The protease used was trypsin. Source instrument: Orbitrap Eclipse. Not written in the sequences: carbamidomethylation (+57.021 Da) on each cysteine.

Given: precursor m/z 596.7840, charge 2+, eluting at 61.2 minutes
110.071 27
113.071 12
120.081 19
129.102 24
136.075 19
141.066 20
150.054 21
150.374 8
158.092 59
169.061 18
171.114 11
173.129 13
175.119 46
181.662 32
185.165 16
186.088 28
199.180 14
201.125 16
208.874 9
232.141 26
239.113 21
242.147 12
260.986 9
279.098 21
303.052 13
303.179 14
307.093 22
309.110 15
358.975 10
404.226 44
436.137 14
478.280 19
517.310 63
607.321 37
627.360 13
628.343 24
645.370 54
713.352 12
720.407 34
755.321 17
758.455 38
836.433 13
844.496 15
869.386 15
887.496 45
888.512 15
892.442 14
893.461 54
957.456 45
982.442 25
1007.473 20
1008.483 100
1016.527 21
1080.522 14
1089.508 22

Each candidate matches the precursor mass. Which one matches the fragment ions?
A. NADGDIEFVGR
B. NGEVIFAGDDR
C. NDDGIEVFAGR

A, NADGDIEFVGR. Matched ions (b and y): 8 for A, 2 for B and 3 for C.

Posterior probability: 99%
Explained peaks: 175.119 [y1], 232.141 [y2], 478.280 [y4], 607.321 [y5], 720.407 [y6], 892.442 [y8], 1007.473 [y9], 186.088 [b2], 169.061 [b2-NH3], 158.092 [a2], 120.081 [Imm-F]